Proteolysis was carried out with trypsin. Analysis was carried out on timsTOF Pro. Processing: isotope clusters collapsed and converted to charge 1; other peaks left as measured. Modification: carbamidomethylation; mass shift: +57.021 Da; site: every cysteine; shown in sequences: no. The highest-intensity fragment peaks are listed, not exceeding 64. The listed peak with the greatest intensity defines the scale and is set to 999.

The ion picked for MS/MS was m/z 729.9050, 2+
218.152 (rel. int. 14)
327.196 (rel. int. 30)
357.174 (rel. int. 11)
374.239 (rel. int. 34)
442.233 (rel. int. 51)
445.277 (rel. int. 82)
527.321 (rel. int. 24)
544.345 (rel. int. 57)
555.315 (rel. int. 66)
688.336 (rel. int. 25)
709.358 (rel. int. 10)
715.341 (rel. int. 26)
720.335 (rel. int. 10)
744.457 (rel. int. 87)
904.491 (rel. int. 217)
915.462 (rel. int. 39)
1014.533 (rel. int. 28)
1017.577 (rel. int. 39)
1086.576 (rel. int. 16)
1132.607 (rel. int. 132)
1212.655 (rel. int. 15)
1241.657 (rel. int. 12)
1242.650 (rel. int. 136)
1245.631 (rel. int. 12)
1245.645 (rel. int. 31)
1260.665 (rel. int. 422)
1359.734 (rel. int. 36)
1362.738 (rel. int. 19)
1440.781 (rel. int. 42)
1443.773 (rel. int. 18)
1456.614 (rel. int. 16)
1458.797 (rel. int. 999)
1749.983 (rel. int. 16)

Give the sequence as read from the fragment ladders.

Charge 2+ and m/z 729.9050 put the neutral mass of the precursor at 1457.795 Da.

y ions in order from the C-terminus, measured from water plus a proton (19.018):
y2 218.152: +199.134 = a gap, perhaps A + K
y 374.239: +156.087 = a gap, perhaps R, or G + V
y 445.277: +71.038 = A
y 544.345: +99.068 = V
y 744.457: +200.112 = a gap, perhaps L/I + S, or T + V
y 904.491: +160.034 = C(+57.02)
y 1017.577: +113.086 = L/I
y 1132.607: +115.030 = D
y 1260.665: +128.058 = Q
y 1359.734: +99.069 = V
From the final y ion to the full peptide (MH+): 99.07 = V

b-ion series, N-terminus onward, starting at 1.007 (a proton):
b 442.233: +441.226 = a gap (residues unknown)
b 555.315: +113.082 = L/I
b 715.341: +160.026 = C(+57.02)
b 915.462: +200.121 = a gap, perhaps L/I + S, or T + V
b 1014.533: +99.071 = V
b 1241.657: +227.124 = a gap, perhaps A + R, or L/I + N, or Q + V
Last b ion to MH+ minus water: 199.14 = a gap, perhaps A + K

These singly charged ions give only part of the sequence: VVQDLC[gap 200.121]VA[gap 156.087][gap 199.134]. I and L are not distinguished.

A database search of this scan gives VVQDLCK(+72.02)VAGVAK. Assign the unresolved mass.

The gap of 200.121 is K(+72.02), calculated 200.116.
The gap of 156.087 is GV, calculated 156.090.
The gap of 199.134 is AK, calculated 199.132.
Total: 1457.791 Da calculated, 1457.795 Da from the precursor.

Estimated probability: 0.90
Peak assignments: 1458.797: precursor+ | 1260.665: y11+ | 904.491: y8+ | 1242.650: y11-H2O+ | 1132.607: y10+ | 744.457: y7+ | 445.277: y5+ | 555.315: b5+ | 544.345: y6+ | 442.233: b4+ | 915.462: b7+ | 1017.577: y9+ | 1359.734: y12+ | 374.239: y4+ | 1014.533: b8+ | 715.341: b6+ | 527.321: y6-NH3+ | 218.152: y2+ | 1241.657: b11+ | 357.174: internal-QDL